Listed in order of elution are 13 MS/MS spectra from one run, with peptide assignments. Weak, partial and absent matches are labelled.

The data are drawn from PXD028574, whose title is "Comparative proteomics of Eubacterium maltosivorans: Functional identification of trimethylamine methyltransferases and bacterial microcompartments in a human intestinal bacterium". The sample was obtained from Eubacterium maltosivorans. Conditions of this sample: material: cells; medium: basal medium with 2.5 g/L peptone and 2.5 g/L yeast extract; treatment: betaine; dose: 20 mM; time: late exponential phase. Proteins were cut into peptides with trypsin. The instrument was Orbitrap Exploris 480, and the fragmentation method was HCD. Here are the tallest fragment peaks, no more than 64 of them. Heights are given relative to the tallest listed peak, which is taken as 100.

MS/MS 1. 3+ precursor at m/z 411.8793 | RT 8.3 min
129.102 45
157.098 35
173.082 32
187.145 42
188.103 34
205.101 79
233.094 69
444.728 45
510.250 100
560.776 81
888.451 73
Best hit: ITMEVDRQNK
Match confidence: 0.90
Explained peaks:
- 888.451: y7+
- 444.728: y7++
- 510.250: y8++
- 560.776: y9++
- 129.102: y1-H2O+
- 187.145: a2+
- 205.101: internal-TM-CO
- 233.094: internal-TM

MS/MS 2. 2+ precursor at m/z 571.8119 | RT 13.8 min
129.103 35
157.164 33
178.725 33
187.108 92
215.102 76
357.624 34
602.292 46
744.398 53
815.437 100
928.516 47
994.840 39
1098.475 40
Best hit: DVLANQANLGK
Match confidence: 0.90
Explained peaks:
- 744.398: y7+
- 815.437: y8+
- 928.516: y9+
- 215.102: b2+
- 129.103: y1-H2O+
- 187.108: a2+

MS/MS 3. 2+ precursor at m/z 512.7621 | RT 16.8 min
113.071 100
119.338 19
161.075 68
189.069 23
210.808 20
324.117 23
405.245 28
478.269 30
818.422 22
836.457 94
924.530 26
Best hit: GMGTSITMVK
Match confidence: 0.60
Competing matches: anything else (0.40)
Explained peaks:
- 478.269: y4+
- 836.457: y8+
- 189.069: b2+
- 161.075: a2+

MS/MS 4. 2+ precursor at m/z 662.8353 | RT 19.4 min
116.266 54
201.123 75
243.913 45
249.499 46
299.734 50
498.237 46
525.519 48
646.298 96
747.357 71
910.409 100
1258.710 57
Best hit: SLTIYTPDGETK
Match confidence: 0.90
Explained peaks:
- 646.298: y6+
- 747.357: y7+
- 910.409: y8+
- 201.123: b2+

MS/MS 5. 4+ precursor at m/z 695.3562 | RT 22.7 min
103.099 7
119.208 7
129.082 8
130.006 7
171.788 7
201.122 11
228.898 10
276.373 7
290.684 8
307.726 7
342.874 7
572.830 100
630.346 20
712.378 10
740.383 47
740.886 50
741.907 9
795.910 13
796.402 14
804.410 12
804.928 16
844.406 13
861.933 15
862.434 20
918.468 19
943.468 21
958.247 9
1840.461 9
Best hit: LSEDAKEAVIDQGYDPSYGARPLKR
Match confidence: 0.90
Explained peaks:
- 171.788: y4+++
- 572.830: y10++
- 630.346: y11++
- 740.383: y13++
- 804.410: y14++
- 861.933: y15++
- 918.468: y16++
- 712.378: y19+++
- 201.122: b2+
- 844.406: b8+
- 943.468: b9+
- 795.910: y14-NH3++
- 740.886: y13++ iso1
- 862.434: y15++ iso1

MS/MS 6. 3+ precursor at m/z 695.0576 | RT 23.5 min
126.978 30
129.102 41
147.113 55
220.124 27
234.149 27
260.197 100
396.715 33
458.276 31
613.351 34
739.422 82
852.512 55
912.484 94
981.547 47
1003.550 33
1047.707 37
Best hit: RLVQQGGIEVDGNKITDIK
Match confidence: 0.90
Explained peaks:
- 147.113: y1+
- 260.197: y2+
- 1003.550: y9+
- 739.422: b7+
- 852.512: b8+
- 981.547: b9+
- 912.484: b17++
- 129.102: y1-H2O+

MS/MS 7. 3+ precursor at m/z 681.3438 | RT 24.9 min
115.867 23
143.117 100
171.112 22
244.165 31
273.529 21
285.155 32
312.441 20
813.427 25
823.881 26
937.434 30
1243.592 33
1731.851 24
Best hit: GINIYTHGEMLPTHAYPK
Match confidence: 0.90
Explained peaks:
- 244.165: y2+
- 813.427: y7+
- 171.112: b2+
- 285.155: b3+
- 143.117: a2+

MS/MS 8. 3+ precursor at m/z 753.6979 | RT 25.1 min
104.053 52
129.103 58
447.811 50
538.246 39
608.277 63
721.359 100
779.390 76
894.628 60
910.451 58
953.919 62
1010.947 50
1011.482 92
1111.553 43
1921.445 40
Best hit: HNGEVAIAGDGQVTMGETTIMK
Match confidence: 0.60
Competing matches: anything else (0.40)
Explained peaks:
- 779.390: y7+
- 1011.482: y9+
- 608.277: b6+
- 721.359: b7+
- 129.103: y1-H2O+
- 104.053: imm M

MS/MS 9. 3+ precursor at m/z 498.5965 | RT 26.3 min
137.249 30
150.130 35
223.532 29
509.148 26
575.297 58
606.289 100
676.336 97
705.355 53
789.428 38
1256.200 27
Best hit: SGKADFVLTGNWAK
Match confidence: 0.90
Explained peaks:
- 575.297: y5+
- 676.336: y6+
- 789.428: y7+
- 606.289: b6+
- 705.355: b7+

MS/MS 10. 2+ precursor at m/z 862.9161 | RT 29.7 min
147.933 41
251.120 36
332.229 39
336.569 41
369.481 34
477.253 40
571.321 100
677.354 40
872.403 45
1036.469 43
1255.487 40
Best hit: VVMFVNYADDPVAER
Match confidence: 0.60
Competing matches: anything else (0.40)
Explained peaks:
- 571.321: y5+
- 872.403: y8+
- 477.253: b4+

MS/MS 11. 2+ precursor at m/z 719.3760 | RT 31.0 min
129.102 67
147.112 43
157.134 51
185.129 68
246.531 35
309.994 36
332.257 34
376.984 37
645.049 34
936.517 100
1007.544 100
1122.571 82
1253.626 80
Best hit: LAMDAGLDYTVLR
Match confidence: 0.90
Explained peaks:
- 936.517: y8+
- 1007.544: y9+
- 1122.571: y10+
- 1253.626: y11+
- 185.129: b2+
- 157.134: a2+

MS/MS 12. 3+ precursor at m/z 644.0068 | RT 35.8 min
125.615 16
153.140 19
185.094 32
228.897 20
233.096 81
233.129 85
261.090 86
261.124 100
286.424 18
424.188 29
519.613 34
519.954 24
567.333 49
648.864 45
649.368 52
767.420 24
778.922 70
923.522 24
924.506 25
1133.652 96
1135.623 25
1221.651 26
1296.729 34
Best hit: EMIPYYPLGVYKDITK
Match confidence: 0.90
Explained peaks:
- 923.522: y8+
- 1133.652: y10+
- 567.333: y10++
- 1296.729: y11+
- 648.864: y11++
- 778.922: y13++
- 519.613: y13+++
- 261.090: b2+
- 233.096: a2+
- 233.129: internal-PY-CO
- 261.124: internal-PY
- 424.188: internal-PYY
- 649.368: y11++ iso1

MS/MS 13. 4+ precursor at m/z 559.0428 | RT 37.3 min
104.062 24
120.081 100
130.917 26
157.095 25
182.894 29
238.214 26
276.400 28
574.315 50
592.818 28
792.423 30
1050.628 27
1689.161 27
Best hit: GVKSEKDLPMVQEFADAIGAK
Match confidence: 0.60
Competing matches: anything else (0.40)
Explained peaks:
- 574.315: y6+
- 792.423: y8+
- 157.095: b2+
- 592.818: b11++
- 120.081: imm F